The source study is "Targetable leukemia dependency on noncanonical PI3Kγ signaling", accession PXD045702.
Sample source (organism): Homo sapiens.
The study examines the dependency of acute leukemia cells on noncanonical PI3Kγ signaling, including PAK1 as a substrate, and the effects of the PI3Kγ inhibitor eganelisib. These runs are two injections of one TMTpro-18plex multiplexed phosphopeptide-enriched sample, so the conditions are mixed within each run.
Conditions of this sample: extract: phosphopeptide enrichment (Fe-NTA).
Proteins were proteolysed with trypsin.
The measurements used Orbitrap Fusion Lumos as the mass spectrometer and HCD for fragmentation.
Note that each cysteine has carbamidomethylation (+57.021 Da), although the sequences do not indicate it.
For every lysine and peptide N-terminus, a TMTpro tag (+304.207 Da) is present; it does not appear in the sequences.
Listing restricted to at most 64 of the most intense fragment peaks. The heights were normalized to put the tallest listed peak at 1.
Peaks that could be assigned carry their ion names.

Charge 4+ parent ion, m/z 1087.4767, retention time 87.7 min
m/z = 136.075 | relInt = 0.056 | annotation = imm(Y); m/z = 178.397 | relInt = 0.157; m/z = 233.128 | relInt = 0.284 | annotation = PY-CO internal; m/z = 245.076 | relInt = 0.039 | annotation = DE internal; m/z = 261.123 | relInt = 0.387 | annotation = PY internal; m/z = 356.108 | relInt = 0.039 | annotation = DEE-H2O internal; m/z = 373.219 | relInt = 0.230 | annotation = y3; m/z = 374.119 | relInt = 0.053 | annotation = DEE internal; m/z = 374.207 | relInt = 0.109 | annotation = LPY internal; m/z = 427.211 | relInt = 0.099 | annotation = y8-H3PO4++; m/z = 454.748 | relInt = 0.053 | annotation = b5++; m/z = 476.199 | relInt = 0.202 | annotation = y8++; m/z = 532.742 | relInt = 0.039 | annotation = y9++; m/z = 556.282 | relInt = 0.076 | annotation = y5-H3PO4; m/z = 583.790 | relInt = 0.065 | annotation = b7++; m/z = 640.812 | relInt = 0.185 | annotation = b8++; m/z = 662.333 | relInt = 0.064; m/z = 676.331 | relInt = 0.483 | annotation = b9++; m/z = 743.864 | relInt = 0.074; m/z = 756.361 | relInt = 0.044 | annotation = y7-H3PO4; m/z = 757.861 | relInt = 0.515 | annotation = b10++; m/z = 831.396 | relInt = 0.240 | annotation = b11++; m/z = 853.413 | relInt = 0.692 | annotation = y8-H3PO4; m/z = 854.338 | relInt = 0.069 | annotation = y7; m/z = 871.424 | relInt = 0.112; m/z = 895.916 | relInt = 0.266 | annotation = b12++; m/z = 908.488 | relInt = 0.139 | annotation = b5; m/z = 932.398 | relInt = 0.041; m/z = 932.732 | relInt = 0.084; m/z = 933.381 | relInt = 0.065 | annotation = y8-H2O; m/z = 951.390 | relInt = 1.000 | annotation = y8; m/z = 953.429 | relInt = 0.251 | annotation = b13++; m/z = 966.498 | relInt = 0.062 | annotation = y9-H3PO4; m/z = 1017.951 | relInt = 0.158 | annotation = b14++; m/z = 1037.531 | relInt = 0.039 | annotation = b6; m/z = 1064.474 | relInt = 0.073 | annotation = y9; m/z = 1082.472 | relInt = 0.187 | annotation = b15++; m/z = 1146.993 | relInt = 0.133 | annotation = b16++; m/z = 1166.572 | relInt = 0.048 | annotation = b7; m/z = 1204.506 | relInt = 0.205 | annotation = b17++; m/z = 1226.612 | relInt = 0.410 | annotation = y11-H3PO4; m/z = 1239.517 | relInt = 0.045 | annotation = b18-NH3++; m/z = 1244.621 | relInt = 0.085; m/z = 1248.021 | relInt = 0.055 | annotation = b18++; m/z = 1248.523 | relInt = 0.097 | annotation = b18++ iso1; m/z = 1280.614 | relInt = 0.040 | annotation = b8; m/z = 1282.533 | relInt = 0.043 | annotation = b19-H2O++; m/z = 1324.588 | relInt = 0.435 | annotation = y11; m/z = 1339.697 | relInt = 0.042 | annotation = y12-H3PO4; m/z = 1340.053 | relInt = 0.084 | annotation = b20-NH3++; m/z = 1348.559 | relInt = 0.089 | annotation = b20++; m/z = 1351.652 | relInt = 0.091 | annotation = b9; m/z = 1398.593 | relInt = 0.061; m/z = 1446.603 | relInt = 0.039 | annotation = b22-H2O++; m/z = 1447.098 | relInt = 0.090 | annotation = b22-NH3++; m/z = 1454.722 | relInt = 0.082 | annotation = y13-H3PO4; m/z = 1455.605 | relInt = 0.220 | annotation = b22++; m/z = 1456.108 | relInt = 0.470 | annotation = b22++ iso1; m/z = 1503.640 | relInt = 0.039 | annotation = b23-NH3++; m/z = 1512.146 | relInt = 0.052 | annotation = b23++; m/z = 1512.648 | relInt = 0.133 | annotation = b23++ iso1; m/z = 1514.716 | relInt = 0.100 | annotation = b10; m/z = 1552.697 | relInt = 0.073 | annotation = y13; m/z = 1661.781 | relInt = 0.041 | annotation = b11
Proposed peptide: RANFDEENAYFEDEEEDSSNVDLPYIPAENS(ph)PTR - confident
Modified residues: phosphorylation on S31
Precursor mass error: +0.1 ppm
Matched intensity: 93%
Cleavages seen: 22 of 33
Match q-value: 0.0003
Protein match: ATP-dependent RNA helicase DDX42 (DDX42, Q86XP3)
Protein positions: 66-99
Protein's organism: Homo sapiens
Order taken from the database: R1-D5, S19-N20, P24-Y25, A28-S31, P32-R34